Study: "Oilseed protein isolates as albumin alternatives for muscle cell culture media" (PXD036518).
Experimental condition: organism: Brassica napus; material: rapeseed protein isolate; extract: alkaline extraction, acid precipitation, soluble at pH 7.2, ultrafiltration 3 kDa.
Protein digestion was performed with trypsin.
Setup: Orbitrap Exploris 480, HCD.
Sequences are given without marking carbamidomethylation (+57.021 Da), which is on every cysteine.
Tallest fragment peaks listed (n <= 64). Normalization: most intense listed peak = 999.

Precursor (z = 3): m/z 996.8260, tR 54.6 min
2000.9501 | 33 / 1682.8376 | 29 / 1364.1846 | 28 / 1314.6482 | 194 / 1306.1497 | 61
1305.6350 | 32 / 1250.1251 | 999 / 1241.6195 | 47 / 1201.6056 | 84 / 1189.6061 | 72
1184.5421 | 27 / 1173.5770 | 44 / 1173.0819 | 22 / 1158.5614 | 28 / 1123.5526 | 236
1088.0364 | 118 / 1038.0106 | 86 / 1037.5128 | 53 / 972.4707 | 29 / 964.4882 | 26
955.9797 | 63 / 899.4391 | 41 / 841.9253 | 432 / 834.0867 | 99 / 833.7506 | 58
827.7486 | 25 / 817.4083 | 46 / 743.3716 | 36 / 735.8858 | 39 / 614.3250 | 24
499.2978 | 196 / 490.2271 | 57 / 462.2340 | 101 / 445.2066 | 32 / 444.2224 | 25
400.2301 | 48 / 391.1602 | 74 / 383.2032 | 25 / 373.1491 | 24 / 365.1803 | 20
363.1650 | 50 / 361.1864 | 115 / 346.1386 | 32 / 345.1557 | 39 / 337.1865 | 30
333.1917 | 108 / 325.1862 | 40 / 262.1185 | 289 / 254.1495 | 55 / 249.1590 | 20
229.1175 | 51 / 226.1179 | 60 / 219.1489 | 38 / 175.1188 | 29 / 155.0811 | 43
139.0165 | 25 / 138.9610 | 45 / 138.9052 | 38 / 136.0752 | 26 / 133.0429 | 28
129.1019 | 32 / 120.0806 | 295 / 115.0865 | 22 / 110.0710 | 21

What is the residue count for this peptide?
29 residues.

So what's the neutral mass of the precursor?
Taking the proton mass 1.00728 off the m/z and then multiplying by 3 gives 2987.456 Da.

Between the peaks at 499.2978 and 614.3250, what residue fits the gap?
They sit 115.0272 apart, and that matches aspartate (D) (residue mass 115.0269).

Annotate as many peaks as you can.
y1 +R at 175.1188; y4 +PGA at 400.2301; y5 +V at 499.2978; y6 +D at 614.3250; y9 +EQT at 972.4707; y14^2 at 735.8858; y16 +PD at 1682.8376; y16^2 at 841.9253; y17^2 +D at 899.4391; y18^2 +L at 955.9797; y19^2 +Y at 1037.5128; y20^2 +T at 1088.0364; y21^2 +A at 1123.5526; y22^2 +V at 1173.0819; y23^2 +G at 1201.6056; y24^2 +P at 1250.1251; y26^2 +VE at 1364.1846; b3 +GGF at 262.1185; b4 +V at 361.1864; b5 +E at 490.2271; b8 +PGV at 743.3716; y4-NH3 at 383.2032; y24-NH3^2 at 1241.6195; y25-H2O^2 at 1305.6350; a4 at 333.1917; a5 at 462.2340; internal-PG at 155.0811; internal-PGA at 226.1179; internal-VE at 229.1175; internal-PGV at 254.1495; internal-PGVA at 325.1862; immonium F at 120.0806; immonium Y at 136.0752; y19^2+i at 1038.0106; y22^2+i at 1173.5770

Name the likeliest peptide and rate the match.
* GGFVEPGVATYLDPDRGVSVEQTDVPGAR	0.98

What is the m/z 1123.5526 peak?
For m/z 1123.5526, the assignment is y21^2: the last 21 residues (ATYLDPDRGVSVEQTDVPGAR), charge 2+.

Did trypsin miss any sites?
n = 1; after R16.

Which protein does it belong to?
SMP domain-containing protein (HID58_011651, A0ABQ8DYU9, Brassica napus), residues 69 to 97.